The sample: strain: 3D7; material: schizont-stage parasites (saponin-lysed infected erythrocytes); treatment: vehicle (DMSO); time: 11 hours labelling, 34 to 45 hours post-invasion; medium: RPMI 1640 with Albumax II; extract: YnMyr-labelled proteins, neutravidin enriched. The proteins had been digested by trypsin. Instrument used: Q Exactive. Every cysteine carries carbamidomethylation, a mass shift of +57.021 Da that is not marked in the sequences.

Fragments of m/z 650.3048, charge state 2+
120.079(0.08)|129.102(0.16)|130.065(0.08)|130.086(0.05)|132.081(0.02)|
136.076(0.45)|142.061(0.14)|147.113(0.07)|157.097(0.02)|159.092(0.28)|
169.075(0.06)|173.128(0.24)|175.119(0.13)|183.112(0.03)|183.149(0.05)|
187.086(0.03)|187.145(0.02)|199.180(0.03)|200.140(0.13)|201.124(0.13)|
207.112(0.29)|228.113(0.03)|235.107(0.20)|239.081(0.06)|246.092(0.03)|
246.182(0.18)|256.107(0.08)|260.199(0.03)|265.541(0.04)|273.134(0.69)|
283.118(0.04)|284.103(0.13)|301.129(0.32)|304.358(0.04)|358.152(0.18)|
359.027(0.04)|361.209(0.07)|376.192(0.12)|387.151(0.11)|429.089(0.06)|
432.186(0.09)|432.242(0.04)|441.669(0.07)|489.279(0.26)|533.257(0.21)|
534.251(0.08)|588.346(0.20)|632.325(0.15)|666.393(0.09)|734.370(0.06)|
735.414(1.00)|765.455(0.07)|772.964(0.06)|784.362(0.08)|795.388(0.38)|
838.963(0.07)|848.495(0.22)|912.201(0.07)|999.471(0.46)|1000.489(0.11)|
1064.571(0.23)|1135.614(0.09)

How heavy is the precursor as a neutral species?
That works out to 1298.595 Da: (m/z − 1.00728) × 2.

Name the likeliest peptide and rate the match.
{"NWGFYVGDDVK": "confident, 99%"}

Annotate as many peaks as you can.
y1+ = 147.113, y2+ = 246.182, y3+ = 361.209, y5+ = 533.257, y6+ = 632.325, y7+ = 795.388, y9+ = 999.471, b2+ = 301.129, b3+ = 358.152, y1-H2O+ = 129.102, y1-NH3+ = 130.086, b2-H2O+ = 283.118, b2-NH3+ = 284.103, a2+ = 273.134, int VG = 157.097, int VGDD = 387.151, imm(F) = 120.079, imm(Y) = 136.076, imm(W) = 159.092

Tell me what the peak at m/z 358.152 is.
You are looking at b3+ at m/z 358.152, which corresponds to the first 3 residues (NWG), charge 1+.

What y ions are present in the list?
y1, y2, y3, y5, y6, y7 and y9.

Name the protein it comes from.
Palmitoyltransferase (PF3D7_0609800, C6KSU5), residues 85 to 95.

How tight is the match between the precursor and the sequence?
The m/z calculates to 650.3039, so the error is +1.5 ppm.